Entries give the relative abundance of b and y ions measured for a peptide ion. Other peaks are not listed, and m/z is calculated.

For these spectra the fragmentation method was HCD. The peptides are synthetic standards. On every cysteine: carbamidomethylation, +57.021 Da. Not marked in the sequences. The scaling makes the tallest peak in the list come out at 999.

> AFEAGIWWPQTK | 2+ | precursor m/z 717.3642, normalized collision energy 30
mz = 147.11 intensity = 30 ann = y1
mz = 219.11 intensity = 360 ann = b2
mz = 248.16 intensity = 70 ann = y2
mz = 348.16 intensity = 200 ann = b3
mz = 376.22 intensity = 30 ann = y3
mz = 419.19 intensity = 30 ann = b4
mz = 473.27 intensity = 999 ann = y4
mz = 476.21 intensity = 100 ann = b5
mz = 589.30 intensity = 60 ann = b6
mz = 659.35 intensity = 300 ann = y5
mz = 775.38 intensity = 50 ann = b7
mz = 845.43 intensity = 420 ann = y6
mz = 958.51 intensity = 80 ann = y7
mz = 961.46 intensity = 20 ann = b8
mz = 1015.54 intensity = 290 ann = y8
mz = 1086.57 intensity = 210 ann = y9
mz = 1215.62 intensity = 120 ann = y10

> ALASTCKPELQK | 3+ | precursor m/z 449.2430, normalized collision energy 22
mz = 185.13 intensity = 150 ann = b2
mz = 256.17 intensity = 20 ann = b3
mz = 451.74 intensity = 10 ann = y7++
mz = 502.27 intensity = 40 ann = y8++
mz = 545.78 intensity = 170 ann = y9++
mz = 581.30 intensity = 999 ann = y10++
mz = 614.35 intensity = 20 ann = y5
mz = 637.84 intensity = 60 ann = y11++

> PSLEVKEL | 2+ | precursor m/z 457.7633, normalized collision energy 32
mz = 132.10 intensity = 708 ann = y1
mz = 185.09 intensity = 936 ann = b2
mz = 298.18 intensity = 253 ann = b3
mz = 389.24 intensity = 986 ann = y3
mz = 392.22 intensity = 278 ann = b7++
mz = 427.22 intensity = 999 ann = b4
mz = 488.31 intensity = 506 ann = y4
mz = 526.29 intensity = 367 ann = b5
mz = 617.35 intensity = 278 ann = y5
mz = 654.38 intensity = 152 ann = b6
mz = 730.43 intensity = 291 ann = y6
mz = 817.47 intensity = 670 ann = y7

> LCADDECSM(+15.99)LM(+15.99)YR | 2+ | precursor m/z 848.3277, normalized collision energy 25
mz = 175.12 intensity = 160 ann = y1
mz = 274.12 intensity = 999 ann = b2
mz = 338.18 intensity = 330 ann = y2
mz = 345.16 intensity = 270 ann = b3
mz = 460.19 intensity = 210 ann = b4
mz = 485.22 intensity = 320 ann = y3
mz = 496.70 intensity = 10 ann = y7++
mz = 575.21 intensity = 190 ann = b5
mz = 598.30 intensity = 240 ann = y4
mz = 618.74 intensity = 10 ann = y9++
mz = 676.25 intensity = 40 ann = y10++
mz = 704.26 intensity = 120 ann = b6
mz = 711.77 intensity = 130 ann = y11++
mz = 745.34 intensity = 140 ann = y5
mz = 791.79 intensity = 440 ann = y12++
mz = 832.37 intensity = 420 ann = y6
mz = 864.29 intensity = 70 ann = b7
mz = 951.32 intensity = 20 ann = b8
mz = 992.40 intensity = 480 ann = y7
mz = 1098.35 intensity = 60 ann = b9
mz = 1121.44 intensity = 260 ann = y8
mz = 1211.44 intensity = 50 ann = b10
mz = 1236.47 intensity = 250 ann = y9
mz = 1351.50 intensity = 360 ann = y10
mz = 1422.53 intensity = 679 ann = y11
mz = 1521.54 intensity = 20 ann = b12
mz = 1582.56 intensity = 20 ann = y12

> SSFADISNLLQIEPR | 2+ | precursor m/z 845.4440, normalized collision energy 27
mz = 175.07 intensity = 20 ann = b2
mz = 175.12 intensity = 40 ann = y1
mz = 272.17 intensity = 609 ann = y2
mz = 322.14 intensity = 170 ann = b3
mz = 393.18 intensity = 110 ann = b4
mz = 401.21 intensity = 549 ann = y3
mz = 508.20 intensity = 300 ann = b5
mz = 514.30 intensity = 260 ann = y4
mz = 621.29 intensity = 150 ann = b6
mz = 642.36 intensity = 480 ann = y5
mz = 708.32 intensity = 40 ann = b7
mz = 755.44 intensity = 450 ann = y6
mz = 758.41 intensity = 20 ann = y13++
mz = 822.36 intensity = 30 ann = b8
mz = 868.53 intensity = 160 ann = y7
mz = 935.45 intensity = 150 ann = b9
mz = 982.57 intensity = 280 ann = y8
mz = 1048.53 intensity = 60 ann = b10
mz = 1069.60 intensity = 999 ann = y9
mz = 1176.59 intensity = 50 ann = b11
mz = 1182.68 intensity = 220 ann = y10
mz = 1289.67 intensity = 60 ann = b12
mz = 1297.71 intensity = 320 ann = y11
mz = 1368.75 intensity = 130 ann = y12
mz = 1418.72 intensity = 20 ann = b13

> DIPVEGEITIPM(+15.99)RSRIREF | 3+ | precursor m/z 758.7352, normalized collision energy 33
mz = 166.09 intensity = 120 ann = y1
mz = 229.12 intensity = 480 ann = b2
mz = 326.17 intensity = 999 ann = b3
mz = 451.23 intensity = 40 ann = y3
mz = 482.28 intensity = 40 ann = y7++
mz = 564.31 intensity = 80 ann = y4
mz = 604.32 intensity = 120 ann = y9++
mz = 611.30 intensity = 40 ann = b6
mz = 711.39 intensity = 120 ann = y11++
mz = 720.42 intensity = 120 ann = y5
mz = 767.93 intensity = 240 ann = y12++
mz = 807.45 intensity = 80 ann = y6
mz = 832.45 intensity = 120 ann = y13++
mz = 860.96 intensity = 560 ann = y14++
mz = 925.48 intensity = 799 ann = y15++
mz = 975.02 intensity = 320 ann = y16++
mz = 1023.54 intensity = 560 ann = y17++

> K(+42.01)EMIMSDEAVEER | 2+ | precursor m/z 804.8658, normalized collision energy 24
mz = 175.12 intensity = 20 ann = y1
mz = 300.16 intensity = 490 ann = b2
mz = 304.16 intensity = 90 ann = y2
mz = 431.20 intensity = 569 ann = b3
mz = 433.20 intensity = 150 ann = y3
mz = 532.27 intensity = 70 ann = y4
mz = 544.28 intensity = 260 ann = b4
mz = 603.31 intensity = 40 ann = y5
mz = 675.32 intensity = 130 ann = b5
mz = 732.35 intensity = 110 ann = y6
mz = 847.38 intensity = 130 ann = y7
mz = 934.41 intensity = 599 ann = y8
mz = 1065.45 intensity = 999 ann = y9
mz = 1176.53 intensity = 30 ann = b10
mz = 1178.54 intensity = 400 ann = y10
mz = 1309.58 intensity = 599 ann = y11
mz = 1438.62 intensity = 80 ann = y12

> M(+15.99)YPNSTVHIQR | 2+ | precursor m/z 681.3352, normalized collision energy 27
mz = 175.12 intensity = 30 ann = y1
mz = 303.18 intensity = 60 ann = y2
mz = 311.11 intensity = 140 ann = b2
mz = 408.16 intensity = 10 ann = b3
mz = 416.26 intensity = 50 ann = y3
mz = 477.76 intensity = 30 ann = y8++
mz = 526.29 intensity = 999 ann = y9++
mz = 553.32 intensity = 130 ann = y4
mz = 607.82 intensity = 40 ann = y10++
mz = 652.39 intensity = 50 ann = y5
mz = 753.44 intensity = 60 ann = y6
mz = 840.47 intensity = 80 ann = y7
mz = 954.51 intensity = 90 ann = y8
mz = 1051.56 intensity = 749 ann = y9
mz = 1059.49 intensity = 20 ann = b9
mz = 1187.55 intensity = 20 ann = b10
mz = 1214.63 intensity = 20 ann = y10

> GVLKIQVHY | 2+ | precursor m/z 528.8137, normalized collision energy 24
mz = 157.10 intensity = 80 ann = b2
mz = 182.08 intensity = 270 ann = y1
mz = 270.18 intensity = 80 ann = b3
mz = 319.14 intensity = 240 ann = y2
mz = 394.23 intensity = 140 ann = y6++
mz = 398.28 intensity = 30 ann = b4
mz = 418.21 intensity = 70 ann = y3
mz = 438.28 intensity = 999 ann = b8++
mz = 450.77 intensity = 480 ann = y7++
mz = 500.30 intensity = 20 ann = y8++
mz = 511.36 intensity = 70 ann = b5
mz = 546.27 intensity = 120 ann = y4
mz = 639.42 intensity = 70 ann = b6
mz = 659.35 intensity = 340 ann = y5
mz = 738.49 intensity = 320 ann = b7
mz = 787.45 intensity = 200 ann = y6
mz = 900.53 intensity = 140 ann = y7

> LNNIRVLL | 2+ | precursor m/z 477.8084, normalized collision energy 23
mz = 132.10 intensity = 290 ann = y1
mz = 228.13 intensity = 490 ann = b2
mz = 245.19 intensity = 170 ann = y2
mz = 306.18 intensity = 70 ann = b5++
mz = 342.18 intensity = 170 ann = b3
mz = 344.25 intensity = 20 ann = y3
mz = 355.72 intensity = 330 ann = b6++
mz = 364.24 intensity = 20 ann = y6++
mz = 412.26 intensity = 350 ann = b7++
mz = 421.27 intensity = 60 ann = y7++
mz = 455.26 intensity = 40 ann = b4
mz = 500.36 intensity = 350 ann = y4
mz = 611.36 intensity = 130 ann = b5
mz = 613.44 intensity = 240 ann = y5
mz = 710.43 intensity = 579 ann = b6
mz = 727.48 intensity = 999 ann = y6
mz = 823.51 intensity = 320 ann = b7
mz = 841.53 intensity = 480 ann = y7

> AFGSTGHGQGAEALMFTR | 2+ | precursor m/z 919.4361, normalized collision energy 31
mz = 175.12 intensity = 170 ann = y1
mz = 276.13 intensity = 50 ann = b3
mz = 276.17 intensity = 70 ann = y2
mz = 423.24 intensity = 140 ann = y3
mz = 554.28 intensity = 140 ann = y4
mz = 658.29 intensity = 230 ann = b7
mz = 659.32 intensity = 549 ann = y12++
mz = 667.36 intensity = 60 ann = y5
mz = 687.83 intensity = 120 ann = y13++
mz = 715.32 intensity = 50 ann = b8
mz = 781.87 intensity = 120 ann = y15++
mz = 810.38 intensity = 430 ann = y16++
mz = 843.37 intensity = 150 ann = b9
mz = 867.44 intensity = 100 ann = y7
mz = 883.92 intensity = 180 ann = y17++
mz = 938.48 intensity = 70 ann = y8
mz = 971.43 intensity = 60 ann = b11
mz = 995.50 intensity = 480 ann = y9
mz = 1100.48 intensity = 50 ann = b12
mz = 1123.56 intensity = 180 ann = y10
mz = 1180.58 intensity = 999 ann = y11
mz = 1284.60 intensity = 60 ann = b14
mz = 1317.64 intensity = 170 ann = y12
mz = 1374.66 intensity = 180 ann = y13

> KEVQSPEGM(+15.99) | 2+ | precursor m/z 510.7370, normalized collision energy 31
mz = 166.05 intensity = 819 ann = y1
mz = 223.07 intensity = 999 ann = y2
mz = 258.14 intensity = 100 ann = b2
mz = 352.12 intensity = 70 ann = y3
mz = 357.21 intensity = 260 ann = b3
mz = 399.70 intensity = 20 ann = b7++
mz = 449.17 intensity = 859 ann = y4
mz = 485.27 intensity = 150 ann = b4
mz = 536.20 intensity = 470 ann = y5
mz = 572.30 intensity = 340 ann = b5
mz = 664.26 intensity = 40 ann = y6
mz = 669.36 intensity = 30 ann = b6
mz = 798.40 intensity = 380 ann = b7
mz = 855.42 intensity = 200 ann = b8

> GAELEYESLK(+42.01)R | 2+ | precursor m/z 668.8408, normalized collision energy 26
mz = 129.07 intensity = 180 ann = b2
mz = 175.12 intensity = 70 ann = y1
mz = 258.11 intensity = 430 ann = b3
mz = 345.22 intensity = 140 ann = y2
mz = 371.19 intensity = 160 ann = b4
mz = 419.23 intensity = 20 ann = y6++
mz = 458.31 intensity = 110 ann = y3
mz = 500.24 intensity = 160 ann = b5
mz = 540.29 intensity = 50 ann = y8++
mz = 545.34 intensity = 390 ann = y4
mz = 604.81 intensity = 20 ann = y9++
mz = 663.30 intensity = 70 ann = b6
mz = 674.38 intensity = 440 ann = y5
mz = 792.34 intensity = 40 ann = b7
mz = 837.45 intensity = 999 ann = y6
mz = 879.37 intensity = 20 ann = b8
mz = 966.49 intensity = 669 ann = y7
mz = 992.46 intensity = 10 ann = b9
mz = 1079.57 intensity = 250 ann = y8
mz = 1208.62 intensity = 20 ann = y9